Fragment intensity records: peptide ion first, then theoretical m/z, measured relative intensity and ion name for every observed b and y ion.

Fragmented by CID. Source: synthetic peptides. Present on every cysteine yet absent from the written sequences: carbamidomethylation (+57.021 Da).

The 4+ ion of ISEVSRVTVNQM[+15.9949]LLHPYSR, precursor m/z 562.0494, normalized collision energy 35
201.123, 3 "b(2)+"
330.166, 1 "b(3)+"
425.549, 1 "y(10)+++"
429.234, 1 "b(4)+"
436.745, 1 "b(8)++"
458.571, 1 "y(11)+++"
486.280, 1 "b(9)++"
516.768, 1 "y(8)++"
522.267, 2 "y(4)+"
525.277, 1 "y(13)+++"
543.301, 5 "b(10)++"
577.310, 2 "y(14)+++"
580.798, 2 "y(9)++"
606.321, 4 "y(15)+++"
607.330, 12 "b(11)++"
637.819, 5 "y(10)++"
639.344, 24 "y(16)+++"
662.016, 1 "b(17)+++"
682.358, 100 "y(17)+++"
687.353, 4 "y(11)++"
711.369, 82 "y(18)+++"
737.877, 3 "y(12)++"

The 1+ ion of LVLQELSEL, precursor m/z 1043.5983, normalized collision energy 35
454.302, 2 "b(4)+"
583.345, 17 "b(5)+"
590.303, 4 "y(5)+"
696.429, 35 "b(6)+"
718.362, 8 "y(6)+"
783.461, 19 "b(7)+"
831.446, 12 "y(7)+"
912.504, 100 "b(8)+"
930.514, 6 "y(8)+"

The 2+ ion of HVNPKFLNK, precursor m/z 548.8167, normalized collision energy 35
237.135, 53 "b(2)+"
261.156, 10 "y(2)+"
288.666, 2 "b(5)++"
325.205, 2 "y(5)++"
351.178, 9 "b(3)+"
362.200, 5 "b(6)++"
374.240, 7 "y(3)+"
418.742, 13 "b(7)++"
430.753, 5 "y(7)++"
448.230, 5 "b(4)+"
475.764, 12 "b(8)++"
480.287, 21 "y(8)++"
521.308, 27 "y(4)+"
576.325, 6 "b(5)+"
649.403, 8 "y(5)+"
723.394, 6 "b(6)+"
746.456, 39 "y(6)+"
836.478, 15 "b(7)+"
860.499, 100 "y(7)+"
950.521, 19 "b(8)+"
959.567, 15 "y(8)+"

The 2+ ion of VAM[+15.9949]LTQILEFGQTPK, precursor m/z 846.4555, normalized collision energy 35
244.166, 9 "y(2)+"
318.148, 5 "b(3)+"
345.213, 36 "y(3)+"
403.706, 8 "y(7)++"
431.232, 8 "b(4)+"
460.248, 3 "y(8)++"
473.272, 18 "y(4)+"
530.293, 63 "y(5)+"
532.280, 14 "b(5)+"
631.343, 4 "y(11)++"
660.339, 35 "b(6)+"
677.362, 77 "y(6)+"
687.885, 6 "y(12)++"
761.403, 31 "y(13)++"
773.423, 83 "b(7)+"
796.921, 12 "y(14)++"
806.404, 100 "y(7)+"
886.507, 51 "b(8)+"
919.488, 100 "y(8)+"
1015.549, 67 "b(9)+"
1032.572, 63 "y(9)+"
1160.631, 45 "y(10)+"
1162.618, 76 "b(10)+"
1219.639, 22 "b(11)+"
1261.679, 31 "y(11)+"
1347.698, 47 "b(12)+"
1374.763, 14 "y(12)+"
1448.745, 54 "b(13)+"
1545.798, 4 "b(14)+"